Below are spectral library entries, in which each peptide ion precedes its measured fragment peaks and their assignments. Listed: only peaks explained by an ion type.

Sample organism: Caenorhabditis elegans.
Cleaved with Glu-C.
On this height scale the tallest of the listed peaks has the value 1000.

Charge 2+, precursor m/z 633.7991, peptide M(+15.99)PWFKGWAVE
(431.168 28) b3
(510.737 15) b8^2
(689.363 28) y6
(706.342 11) b5
(836.436 51) y7
(949.444 12) b7
(956.476 14) b8-64
(1002.471 26) b8-18
(1020.473 65) b8
(1021.480 65) b8 iso1
(1022.499 29) y8
(1055.541 30) b9-64
(1119.557 172) b9
(1266.596 1000) parent
Certainty: confident, 99%

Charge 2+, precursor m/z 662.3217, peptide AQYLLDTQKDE
(519.243 47) y4
(620.287 113) y5
(653.328 115) parent-18^2
(704.359 26) b6
(718.295 58) y6-17
(735.320 635) y6
(787.404 23) b7-18
(831.372 57) y7-17
(848.403 673) y7
(933.470 19) b8
(944.462 20) y8-17
(961.490 370) y8
(1124.549 810) y9
(1176.596 26) b10
(1234.599 54) y10-18
(1252.608 92) y10
(1323.641 1000) parent
Certainty: confident, 99%

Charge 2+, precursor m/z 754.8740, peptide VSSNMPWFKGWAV
(501.203 100) b5-18
(519.215 469) b5
(530.248 45) b9-18^2
(661.816 153) y11^2
(696.835 101) y12-17^2
(705.335 89) y12^2
(745.861 116) parent-18^2
(785.337 45) b7-17
(802.369 135) b7
(893.483 55) y7
(949.422 69) b8
(990.511 1000) y8
(1121.561 71) y9
(1134.553 43) b10
(1320.598 37) b11
(1391.659 401) b12
Certainty: confident, 99%

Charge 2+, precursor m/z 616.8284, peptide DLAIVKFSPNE
(458.745 25) y8-17^2
(477.768 19) b9-17^2
(512.306 38) b5
(704.325 17) y6-17
(721.353 208) y6
(803.401 170) y7-17
(820.422 1000) y7
(874.511 145) b8
(916.461 23) y8-17
(933.506 475) y8
(987.523 88) y9-17
(1004.549 496) y9
(1085.591 52) b10
Certainty: confident, 99%